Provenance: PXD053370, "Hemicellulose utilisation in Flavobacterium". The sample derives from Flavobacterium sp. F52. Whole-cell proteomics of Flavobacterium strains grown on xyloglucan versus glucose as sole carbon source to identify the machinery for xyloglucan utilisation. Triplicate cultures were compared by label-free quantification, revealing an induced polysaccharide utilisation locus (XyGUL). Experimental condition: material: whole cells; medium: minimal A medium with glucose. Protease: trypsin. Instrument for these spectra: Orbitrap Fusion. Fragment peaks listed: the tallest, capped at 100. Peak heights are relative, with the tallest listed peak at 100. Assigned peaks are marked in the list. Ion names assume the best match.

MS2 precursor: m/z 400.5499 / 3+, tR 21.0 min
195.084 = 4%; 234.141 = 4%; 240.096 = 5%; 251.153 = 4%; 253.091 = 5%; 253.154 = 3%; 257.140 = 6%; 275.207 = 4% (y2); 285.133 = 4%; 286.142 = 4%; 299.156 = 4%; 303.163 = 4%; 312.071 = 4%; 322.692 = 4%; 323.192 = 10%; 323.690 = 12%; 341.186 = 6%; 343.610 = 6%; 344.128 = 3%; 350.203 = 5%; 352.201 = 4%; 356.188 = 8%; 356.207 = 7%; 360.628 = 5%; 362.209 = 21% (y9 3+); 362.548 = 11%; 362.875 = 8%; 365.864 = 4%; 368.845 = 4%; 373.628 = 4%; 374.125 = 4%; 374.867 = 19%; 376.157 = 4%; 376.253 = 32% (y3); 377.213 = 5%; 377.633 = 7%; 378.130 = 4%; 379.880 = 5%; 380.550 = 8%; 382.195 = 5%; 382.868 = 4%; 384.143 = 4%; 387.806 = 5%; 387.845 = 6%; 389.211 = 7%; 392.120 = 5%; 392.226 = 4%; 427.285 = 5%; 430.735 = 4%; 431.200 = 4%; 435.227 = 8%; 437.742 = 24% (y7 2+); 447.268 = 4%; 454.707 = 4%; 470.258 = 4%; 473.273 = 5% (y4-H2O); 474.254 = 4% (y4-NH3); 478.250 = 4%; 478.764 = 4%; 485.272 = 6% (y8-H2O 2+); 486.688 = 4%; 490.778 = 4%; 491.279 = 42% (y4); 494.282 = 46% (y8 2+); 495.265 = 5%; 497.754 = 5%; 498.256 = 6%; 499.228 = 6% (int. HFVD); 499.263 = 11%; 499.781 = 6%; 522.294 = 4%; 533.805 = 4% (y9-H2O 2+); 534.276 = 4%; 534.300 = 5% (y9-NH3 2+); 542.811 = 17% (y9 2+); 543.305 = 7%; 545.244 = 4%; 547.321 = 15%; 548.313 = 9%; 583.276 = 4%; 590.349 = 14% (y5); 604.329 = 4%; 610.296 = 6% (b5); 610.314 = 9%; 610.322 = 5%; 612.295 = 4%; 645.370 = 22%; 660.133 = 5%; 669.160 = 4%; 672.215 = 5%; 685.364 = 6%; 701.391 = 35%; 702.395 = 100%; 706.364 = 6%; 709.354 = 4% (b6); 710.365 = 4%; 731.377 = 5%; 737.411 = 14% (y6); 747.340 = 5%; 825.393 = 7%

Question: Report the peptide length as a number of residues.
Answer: Its length is 10 residues.

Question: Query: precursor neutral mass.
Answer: 1198.628 Da, found by subtracting 1.00728 from the m/z and multiplying the difference by 3.

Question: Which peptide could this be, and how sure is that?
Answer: DPLHFVDTKK
Confidence in the match: 0.99